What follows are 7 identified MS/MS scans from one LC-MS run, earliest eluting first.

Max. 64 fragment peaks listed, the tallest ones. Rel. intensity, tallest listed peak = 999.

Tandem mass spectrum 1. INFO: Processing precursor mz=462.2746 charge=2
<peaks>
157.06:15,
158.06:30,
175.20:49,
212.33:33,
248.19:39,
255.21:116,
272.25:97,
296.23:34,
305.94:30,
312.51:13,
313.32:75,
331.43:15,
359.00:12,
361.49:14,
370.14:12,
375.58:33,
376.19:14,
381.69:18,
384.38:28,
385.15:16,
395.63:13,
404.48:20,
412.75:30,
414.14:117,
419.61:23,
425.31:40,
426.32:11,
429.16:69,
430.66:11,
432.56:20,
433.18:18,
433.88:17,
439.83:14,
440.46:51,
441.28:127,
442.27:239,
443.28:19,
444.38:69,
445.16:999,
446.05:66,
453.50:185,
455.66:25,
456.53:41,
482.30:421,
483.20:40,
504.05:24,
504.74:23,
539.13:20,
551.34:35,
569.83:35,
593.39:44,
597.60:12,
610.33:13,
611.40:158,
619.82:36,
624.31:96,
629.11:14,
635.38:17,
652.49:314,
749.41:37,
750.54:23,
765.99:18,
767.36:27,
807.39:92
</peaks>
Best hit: VGREPIPR (confident, 99%)
Ions assigned:
<peaks>
157.06:15 (n/a),
158.06:30 (y1-17),
175.20:49 (y1),
212.33:33 (n/a),
248.19:39 (n/a),
255.21:116 (y2-17),
272.25:97 (y2),
296.23:34 (b3-17),
305.94:30 (n/a),
312.51:13 (n/a),
313.32:75 (b3),
331.43:15 (n/a),
359.00:12 (n/a),
361.49:14 (n/a),
370.14:12 (n/a),
375.58:33 (n/a),
376.19:14 (n/a),
381.69:18 (n/a),
384.38:28 (y6(2+)),
385.15:16 (n/a),
395.63:13 (n/a),
404.48:20 (n/a),
412.75:30 (y7(2+)),
414.14:117 (n/a),
419.61:23 (n/a),
425.31:40 (b4-17),
426.32:11 (b4-17 isotope),
429.16:69 (n/a),
430.66:11 (n/a),
432.56:20 (n/a),
433.18:18 (n/a),
433.88:17 (n/a),
439.83:14 (n/a),
440.46:51 (n/a),
441.28:127 (n/a),
442.27:239 (b4),
443.28:19 (b4 isotope),
444.38:69 (n/a),
445.16:999 (n/a),
446.05:66 (n/a),
453.50:185 (precursor-18(2+)),
455.66:25 (n/a),
456.53:41 (n/a),
482.30:421 (y4),
483.20:40 (y4 isotope),
504.05:24 (n/a),
504.74:23 (n/a),
539.13:20 (n/a),
551.34:35 (n/a),
569.83:35 (n/a),
593.39:44 (y5-18),
597.60:12 (n/a),
610.33:13 (n/a),
611.40:158 (y5),
619.82:36 (n/a),
624.31:96 (n/a),
629.11:14 (n/a),
635.38:17 (n/a),
652.49:314 (b6),
749.41:37 (n/a),
750.54:23 (n/a),
765.99:18 (n/a),
767.36:27 (n/a),
807.39:92 (n/a)
</peaks>

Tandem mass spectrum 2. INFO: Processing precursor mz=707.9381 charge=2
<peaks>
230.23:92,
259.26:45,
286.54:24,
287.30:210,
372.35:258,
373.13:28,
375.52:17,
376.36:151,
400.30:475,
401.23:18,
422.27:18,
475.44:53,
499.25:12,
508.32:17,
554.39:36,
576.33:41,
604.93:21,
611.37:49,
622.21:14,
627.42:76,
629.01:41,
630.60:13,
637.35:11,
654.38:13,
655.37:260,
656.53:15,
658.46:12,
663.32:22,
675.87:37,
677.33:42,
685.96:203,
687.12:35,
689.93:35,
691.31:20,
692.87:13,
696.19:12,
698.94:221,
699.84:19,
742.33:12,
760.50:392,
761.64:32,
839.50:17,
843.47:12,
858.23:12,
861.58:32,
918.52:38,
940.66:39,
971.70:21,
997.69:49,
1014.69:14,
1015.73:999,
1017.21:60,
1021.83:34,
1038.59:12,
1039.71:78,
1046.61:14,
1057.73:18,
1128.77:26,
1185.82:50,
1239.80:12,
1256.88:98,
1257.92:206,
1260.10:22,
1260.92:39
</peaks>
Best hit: [TMT6plex]-GLPGTPSTVK[TMT6plex] (confident, 99%)
Ions assigned:
<peaks>
230.23:92 (n/a),
259.26:45 (a1),
286.54:24 (n/a),
287.30:210 (b1),
372.35:258 (a2),
373.13:28 (n/a),
375.52:17 (n/a),
376.36:151 (y1),
400.30:475 (b2),
401.23:18 (b2 isotope),
422.27:18 (n/a),
475.44:53 (y2),
499.25:12 (n/a),
508.32:17 (n/a),
554.39:36 (b4),
576.33:41 (y3),
604.93:21 (n/a),
611.37:49 (n/a),
622.21:14 (n/a),
627.42:76 (a5),
629.01:41 (n/a),
630.60:13 (n/a),
637.35:11 (n/a),
654.38:13 (n/a),
655.37:260 (b5),
656.53:15 (b5 isotope),
658.46:12 (n/a),
663.32:22 (n/a),
675.87:37 (n/a),
677.33:42 (n/a),
685.96:203 (n/a),
687.12:35 (n/a),
689.93:35 (n/a),
691.31:20 (n/a),
692.87:13 (n/a),
696.19:12 (n/a),
698.94:221 (precursor-18(2+)),
699.84:19 (n/a),
742.33:12 (n/a),
760.50:392 (y5),
761.64:32 (y5 isotope),
839.50:17 (n/a),
843.47:12 (n/a),
858.23:12 (n/a),
861.58:32 (y6),
918.52:38 (y7),
940.66:39 (b8),
971.70:21 (n/a),
997.69:49 (y8-18),
1014.69:14 (n/a),
1015.73:999 (y8),
1017.21:60 (n/a),
1021.83:34 (n/a),
1038.59:12 (n/a),
1039.71:78 (b9),
1046.61:14 (n/a),
1057.73:18 (n/a),
1128.77:26 (y9),
1185.82:50 (n/a),
1239.80:12 (n/a),
1256.88:98 (n/a),
1257.92:206 (n/a),
1260.10:22 (n/a),
1260.92:39 (n/a)
</peaks>

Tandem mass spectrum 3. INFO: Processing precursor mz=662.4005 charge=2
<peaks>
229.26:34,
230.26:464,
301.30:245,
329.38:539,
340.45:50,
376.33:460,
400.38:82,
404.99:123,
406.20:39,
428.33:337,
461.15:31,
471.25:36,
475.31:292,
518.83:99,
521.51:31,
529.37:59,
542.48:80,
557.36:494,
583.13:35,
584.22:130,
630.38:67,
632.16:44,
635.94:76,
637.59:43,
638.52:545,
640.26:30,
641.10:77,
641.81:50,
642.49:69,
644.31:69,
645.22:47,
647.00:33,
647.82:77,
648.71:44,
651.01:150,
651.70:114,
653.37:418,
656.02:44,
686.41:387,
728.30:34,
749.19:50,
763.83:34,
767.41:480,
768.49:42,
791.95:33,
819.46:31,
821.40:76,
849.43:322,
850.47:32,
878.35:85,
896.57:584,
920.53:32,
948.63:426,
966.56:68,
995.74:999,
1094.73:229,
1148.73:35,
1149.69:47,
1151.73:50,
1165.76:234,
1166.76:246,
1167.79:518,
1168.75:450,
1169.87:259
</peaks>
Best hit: [TMT6plex]-VVEQ[Deamidated]YVK[TMT6plex] (confident, 99%)
Ions assigned:
<peaks>
229.26:34 (n/a),
230.26:464 (n/a),
301.30:245 (a1),
329.38:539 (b1),
340.45:50 (n/a),
376.33:460 (y1),
400.38:82 (a2),
404.99:123 (n/a),
406.20:39 (n/a),
428.33:337 (b2),
461.15:31 (n/a),
471.25:36 (n/a),
475.31:292 (y2),
518.83:99 (n/a),
521.51:31 (n/a),
529.37:59 (a3),
542.48:80 (n/a),
557.36:494 (b3),
583.13:35 (n/a),
584.22:130 (n/a),
630.38:67 (n/a),
632.16:44 (n/a),
635.94:76 (n/a),
637.59:43 (n/a),
638.52:545 (y3),
640.26:30 (n/a),
641.10:77 (n/a),
641.81:50 (n/a),
642.49:69 (n/a),
644.31:69 (n/a),
645.22:47 (n/a),
647.00:33 (n/a),
647.82:77 (n/a),
648.71:44 (n/a),
651.01:150 (n/a),
651.70:114 (n/a),
653.37:418 (precursor-18(2+)),
656.02:44 (n/a),
686.41:387 (b4),
728.30:34 (n/a),
749.19:50 (n/a),
763.83:34 (n/a),
767.41:480 (y4),
768.49:42 (y4 isotope),
791.95:33 (n/a),
819.46:31 (n/a),
821.40:76 (n/a),
849.43:322 (b5),
850.47:32 (b5 isotope),
878.35:85 (n/a),
896.57:584 (y5),
920.53:32 (a6),
948.63:426 (b6),
966.56:68 (n/a),
995.74:999 (y6),
1094.73:229 (n/a),
1148.73:35 (n/a),
1149.69:47 (n/a),
1151.73:50 (n/a),
1165.76:234 (n/a),
1166.76:246 (n/a),
1167.79:518 (n/a),
1168.75:450 (n/a),
1169.87:259 (n/a)
</peaks>

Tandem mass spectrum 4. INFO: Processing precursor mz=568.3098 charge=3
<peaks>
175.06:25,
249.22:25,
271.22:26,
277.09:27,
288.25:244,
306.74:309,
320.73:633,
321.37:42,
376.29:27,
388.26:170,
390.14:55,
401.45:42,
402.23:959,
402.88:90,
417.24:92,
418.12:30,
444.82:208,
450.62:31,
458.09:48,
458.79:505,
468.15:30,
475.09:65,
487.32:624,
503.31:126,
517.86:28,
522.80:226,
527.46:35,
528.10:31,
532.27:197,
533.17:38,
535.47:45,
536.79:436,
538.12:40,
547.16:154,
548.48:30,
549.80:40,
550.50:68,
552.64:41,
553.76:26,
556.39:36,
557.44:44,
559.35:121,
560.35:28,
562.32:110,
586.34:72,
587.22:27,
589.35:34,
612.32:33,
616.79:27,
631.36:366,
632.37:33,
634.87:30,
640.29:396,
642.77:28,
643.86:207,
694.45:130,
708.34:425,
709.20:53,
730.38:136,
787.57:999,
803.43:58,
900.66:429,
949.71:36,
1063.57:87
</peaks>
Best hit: [TMT6plex]-C[Carbamidomethyl]LHYLGVVDEIR (confident, 99%)
Ions assigned:
<peaks>
175.06:25 (y1),
249.22:25 (n/a),
271.22:26 (y2-17),
277.09:27 (n/a),
288.25:244 (y2),
306.74:309 (n/a),
320.73:633 (b3(2+)),
321.37:42 (n/a),
376.29:27 (n/a),
388.26:170 (n/a),
390.14:55 (b1),
401.45:42 (n/a),
402.23:959 (b4(2+)),
402.88:90 (n/a),
417.24:92 (y3),
418.12:30 (y3 isotope),
444.82:208 (n/a),
450.62:31 (n/a),
458.09:48 (n/a),
458.79:505 (b5(2+)),
468.15:30 (n/a),
475.09:65 (n/a),
487.32:624 (b6(2+)),
503.31:126 (b2),
517.86:28 (n/a),
522.80:226 (n/a),
527.46:35 (n/a),
528.10:31 (n/a),
532.27:197 (y4),
533.17:38 (y4 isotope),
535.47:45 (n/a),
536.79:436 (b7(2+)),
538.12:40 (n/a),
547.16:154 (n/a),
548.48:30 (n/a),
549.80:40 (n/a),
550.50:68 (n/a),
552.64:41 (n/a),
553.76:26 (n/a),
556.39:36 (n/a),
557.44:44 (n/a),
559.35:121 (n/a),
560.35:28 (n/a),
562.32:110 (precursor-18(3+)),
586.34:72 (b8(2+)),
587.22:27 (n/a),
589.35:34 (n/a),
612.32:33 (a3),
616.79:27 (n/a),
631.36:366 (y5),
632.37:33 (y5 isotope),
634.87:30 (b9-18(2+)),
640.29:396 (b3),
642.77:28 (n/a),
643.86:207 (b9(2+)),
694.45:130 (n/a),
708.34:425 (b10(2+)),
709.20:53 (n/a),
730.38:136 (y6),
787.57:999 (y7),
803.43:58 (b4),
900.66:429 (y8),
949.71:36 (n/a),
1063.57:87 (y9)
</peaks>

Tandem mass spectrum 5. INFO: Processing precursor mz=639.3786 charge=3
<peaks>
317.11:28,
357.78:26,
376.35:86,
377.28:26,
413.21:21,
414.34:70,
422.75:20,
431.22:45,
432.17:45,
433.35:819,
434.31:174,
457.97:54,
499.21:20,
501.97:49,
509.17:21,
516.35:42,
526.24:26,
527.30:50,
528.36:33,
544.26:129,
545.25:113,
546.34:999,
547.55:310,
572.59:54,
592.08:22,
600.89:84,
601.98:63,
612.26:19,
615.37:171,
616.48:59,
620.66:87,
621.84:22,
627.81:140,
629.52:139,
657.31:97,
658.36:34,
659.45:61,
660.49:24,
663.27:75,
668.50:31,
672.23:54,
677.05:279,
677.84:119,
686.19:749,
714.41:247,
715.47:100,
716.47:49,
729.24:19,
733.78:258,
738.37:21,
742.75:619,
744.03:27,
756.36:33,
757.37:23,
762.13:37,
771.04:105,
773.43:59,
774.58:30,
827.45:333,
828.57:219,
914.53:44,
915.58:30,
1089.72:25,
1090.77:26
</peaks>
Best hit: [TMT6plex]-NTAVVISNN[Deamidated]GGIIGK[TMT6plex] (probable, 85%) or [TMT6plex]-NTAVVISN[Deamidated]NGGIIGK[TMT6plex] (unlikely, 10%)
Ions assigned for the leading candidate:
<peaks>
317.11:28 (n/a),
357.78:26 (n/a),
376.35:86 (y1),
377.28:26 (y1 isotope),
413.21:21 (n/a),
414.34:70 (n/a),
422.75:20 (n/a),
431.22:45 (n/a),
432.17:45 (n/a),
433.35:819 (y2),
434.31:174 (y2 isotope),
457.97:54 (b7(2+)),
499.21:20 (n/a),
501.97:49 (y8(2+)),
509.17:21 (n/a),
516.35:42 (b3),
526.24:26 (n/a),
527.30:50 (n/a),
528.36:33 (n/a),
544.26:129 (n/a),
545.25:113 (n/a),
546.34:999 (y3),
547.55:310 (n/a),
572.59:54 (n/a),
592.08:22 (n/a),
600.89:84 (b10(2+)),
601.98:63 (n/a),
612.26:19 (n/a),
615.37:171 (b4),
616.48:59 (b4 isotope),
620.66:87 (n/a),
621.84:22 (n/a),
627.81:140 (n/a),
629.52:139 (b11(2+)),
657.31:97 (n/a),
658.36:34 (n/a),
659.45:61 (y4),
660.49:24 (y4 isotope),
663.27:75 (n/a),
668.50:31 (n/a),
672.23:54 (n/a),
677.05:279 (b12-18(2+)),
677.84:119 (n/a),
686.19:749 (b12(2+)),
714.41:247 (b5),
715.47:100 (b5 isotope),
716.47:49 (n/a),
729.24:19 (n/a),
733.78:258 (n/a),
738.37:21 (n/a),
742.75:619 (b13(2+)),
744.03:27 (n/a),
756.36:33 (n/a),
757.37:23 (n/a),
762.13:37 (n/a),
771.04:105 (b14(2+)),
773.43:59 (y6),
774.58:30 (y6 isotope),
827.45:333 (b6),
828.57:219 (b6 isotope),
914.53:44 (b7),
915.58:30 (b7 isotope),
1089.72:25 (y9),
1090.77:26 (n/a)
</peaks>

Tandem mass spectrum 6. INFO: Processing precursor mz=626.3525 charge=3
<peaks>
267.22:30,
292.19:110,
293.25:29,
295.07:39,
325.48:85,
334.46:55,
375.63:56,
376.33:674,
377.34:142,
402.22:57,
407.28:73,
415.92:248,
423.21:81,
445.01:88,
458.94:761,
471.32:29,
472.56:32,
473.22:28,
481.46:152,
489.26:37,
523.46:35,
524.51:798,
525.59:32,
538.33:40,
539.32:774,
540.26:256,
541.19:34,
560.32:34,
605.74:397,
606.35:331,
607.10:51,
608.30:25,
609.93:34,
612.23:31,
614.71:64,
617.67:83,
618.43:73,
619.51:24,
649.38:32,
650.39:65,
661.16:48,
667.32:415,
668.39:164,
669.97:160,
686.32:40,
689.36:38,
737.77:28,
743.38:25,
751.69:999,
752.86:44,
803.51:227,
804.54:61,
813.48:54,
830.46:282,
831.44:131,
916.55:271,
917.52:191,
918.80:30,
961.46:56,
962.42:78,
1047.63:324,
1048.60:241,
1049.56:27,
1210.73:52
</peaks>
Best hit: [TMT6plex]-QIFANIMYQYK[TMT6plex] (confident, 99%)
Ions assigned:
<peaks>
267.22:30 (n/a),
292.19:110 (n/a),
293.25:29 (n/a),
295.07:39 (n/a),
325.48:85 (n/a),
334.46:55 (n/a),
375.63:56 (n/a),
376.33:674 (y1),
377.34:142 (y1 isotope),
402.22:57 (b5(2+)),
407.28:73 (n/a),
415.92:248 (y4(2+)),
423.21:81 (n/a),
445.01:88 (n/a),
458.94:761 (b6(2+)),
471.32:29 (b2),
472.56:32 (n/a),
473.22:28 (n/a),
481.46:152 (y5(2+)),
489.26:37 (n/a),
523.46:35 (n/a),
524.51:798 (b7(2+)),
525.59:32 (n/a),
538.33:40 (n/a),
539.32:774 (y2),
540.26:256 (y2 isotope),
541.19:34 (n/a),
560.32:34 (n/a),
605.74:397 (b8(2+)),
606.35:331 (n/a),
607.10:51 (n/a),
608.30:25 (n/a),
609.93:34 (n/a),
612.23:31 (n/a),
614.71:64 (n/a),
617.67:83 (n/a),
618.43:73 (n/a),
619.51:24 (n/a),
649.38:32 (y3-18),
650.39:65 (y3-17),
661.16:48 (n/a),
667.32:415 (y3),
668.39:164 (y3 isotope),
669.97:160 (b9(2+)),
686.32:40 (n/a),
689.36:38 (b4),
737.77:28 (n/a),
743.38:25 (n/a),
751.69:999 (b10(2+)),
752.86:44 (n/a),
803.51:227 (b5),
804.54:61 (b5 isotope),
813.48:54 (y4-17),
830.46:282 (y4),
831.44:131 (y4 isotope),
916.55:271 (b6),
917.52:191 (b6 isotope),
918.80:30 (n/a),
961.46:56 (y5),
962.42:78 (n/a),
1047.63:324 (b7),
1048.60:241 (b7 isotope),
1049.56:27 (n/a),
1210.73:52 (b8)
</peaks>

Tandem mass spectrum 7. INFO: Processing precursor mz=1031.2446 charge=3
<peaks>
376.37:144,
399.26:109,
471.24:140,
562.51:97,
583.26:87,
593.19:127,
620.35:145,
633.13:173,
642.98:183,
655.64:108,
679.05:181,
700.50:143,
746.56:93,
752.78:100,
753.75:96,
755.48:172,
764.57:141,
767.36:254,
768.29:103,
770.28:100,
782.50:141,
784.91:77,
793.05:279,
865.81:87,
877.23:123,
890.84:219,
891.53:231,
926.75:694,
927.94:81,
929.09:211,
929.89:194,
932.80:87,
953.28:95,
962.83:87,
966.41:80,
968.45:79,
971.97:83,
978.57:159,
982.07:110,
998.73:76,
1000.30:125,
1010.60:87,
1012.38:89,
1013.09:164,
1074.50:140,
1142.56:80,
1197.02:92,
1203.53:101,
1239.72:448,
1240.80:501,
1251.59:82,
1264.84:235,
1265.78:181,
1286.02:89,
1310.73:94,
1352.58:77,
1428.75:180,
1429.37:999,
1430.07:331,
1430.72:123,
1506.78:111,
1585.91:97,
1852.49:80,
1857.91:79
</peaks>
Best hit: [TMT6plex]-IRPLESFLVAATGPVAPAADDAHWK[TMT6plex] at M+1 (confident, 99%)
Ions assigned:
<peaks>
376.37:144 (y1),
399.26:109 (n/a),
471.24:140 (a2),
562.51:97 (y2),
583.26:87 (n/a),
593.19:127 (n/a),
620.35:145 (y9(2+)),
633.13:173 (n/a),
642.98:183 (b9(2+)),
655.64:108 (n/a),
679.05:181 (n/a),
700.50:143 (n/a),
746.56:93 (n/a),
752.78:100 (n/a),
753.75:96 (n/a),
755.48:172 (b12-18(2+)),
764.57:141 (b12(2+)),
767.36:254 (n/a),
768.29:103 (n/a),
770.28:100 (y4),
782.50:141 (y13(2+)),
784.91:77 (b13-17(2+)),
793.05:279 (b13(2+)),
865.81:87 (n/a),
877.23:123 (n/a),
890.84:219 (n/a),
891.53:231 (b15(2+)),
926.75:694 (b16(2+)),
927.94:81 (n/a),
929.09:211 (n/a),
929.89:194 (n/a),
932.80:87 (n/a),
953.28:95 (n/a),
962.83:87 (n/a),
966.41:80 (n/a),
968.45:79 (n/a),
971.97:83 (n/a),
978.57:159 (n/a),
982.07:110 (n/a),
998.73:76 (n/a),
1000.30:125 (y6),
1010.60:87 (n/a),
1012.38:89 (n/a),
1013.09:164 (n/a),
1074.50:140 (n/a),
1142.56:80 (y8),
1197.02:92 (b22(2+)),
1203.53:101 (n/a),
1239.72:448 (y9),
1240.80:501 (n/a),
1251.59:82 (n/a),
1264.84:235 (n/a),
1265.78:181 (n/a),
1286.02:89 (n/a),
1310.73:94 (y10),
1352.58:77 (n/a),
1428.75:180 (n/a),
1429.37:999 (n/a),
1430.07:331 (n/a),
1430.72:123 (n/a),
1506.78:111 (y12),
1585.91:97 (n/a),
1852.49:80 (n/a),
1857.91:79 (n/a)
</peaks>

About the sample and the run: Source organism: Paratrimastix pyriformis. The sample: material: cells; tmt channels: differential centrifugation subcellular fractions (LOPIT). Protease: trypsin. Data were collected with CID fragmentation on Orbitrap Fusion. The fragment scans are low resolution (about ±0.5 m/z).